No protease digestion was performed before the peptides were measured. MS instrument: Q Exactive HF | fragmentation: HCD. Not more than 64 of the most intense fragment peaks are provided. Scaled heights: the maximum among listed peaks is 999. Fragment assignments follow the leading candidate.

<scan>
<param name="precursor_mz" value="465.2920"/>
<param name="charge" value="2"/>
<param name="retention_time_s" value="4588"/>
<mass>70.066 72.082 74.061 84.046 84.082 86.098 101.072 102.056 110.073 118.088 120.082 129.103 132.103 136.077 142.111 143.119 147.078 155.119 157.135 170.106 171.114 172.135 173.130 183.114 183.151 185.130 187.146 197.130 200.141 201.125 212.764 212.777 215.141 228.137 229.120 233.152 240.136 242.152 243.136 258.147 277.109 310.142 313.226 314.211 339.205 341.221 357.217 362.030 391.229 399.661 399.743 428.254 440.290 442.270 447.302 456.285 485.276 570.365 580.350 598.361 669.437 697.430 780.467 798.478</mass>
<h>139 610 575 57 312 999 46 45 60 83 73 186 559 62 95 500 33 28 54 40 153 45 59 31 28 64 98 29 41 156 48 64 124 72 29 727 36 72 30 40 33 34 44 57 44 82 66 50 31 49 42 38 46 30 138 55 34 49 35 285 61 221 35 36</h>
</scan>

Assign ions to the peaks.
86.10 imm(L/I)
233.15 y2
72.08 imm(V)
74.06 imm(T)
132.10 y1
143.12 VA-CO internal
84.08 imm(K-NH3)
598.36 b6
697.43 b7
201.13 VT internal
171.11 VA internal
215.14 y2-H2O
341.22 VAGL internal
228.14 VAG internal
242.15 AGL internal
357.22 b3
669.44 a7
173.13 VT-CO internal
84.05 imm(E-H2O)
314.21 y3-H2O
456.29 p-H2O^2
570.37 a6
102.06 imm(E)
339.21 b3-H2O
399.74 b8^2
258.15 b2
428.25 b4
798.48 b8
240.14 b2-H2O
780.47 b8-H2O
580.35 b6-H2O
485.28 b5
391.23 b8-NH3^2
183.11 VT-H2O internal
229.12 EV internal

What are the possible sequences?
KEVAGLVTL, almost certain

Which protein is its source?
Large ribosomal subunit protein uL11m (MRPL11, Q9Y3B7), residues 106 to 114.

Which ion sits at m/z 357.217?
Ion: b3. m/z: 357.217. Corresponds to the first 3 residues (KEV), charge 1+.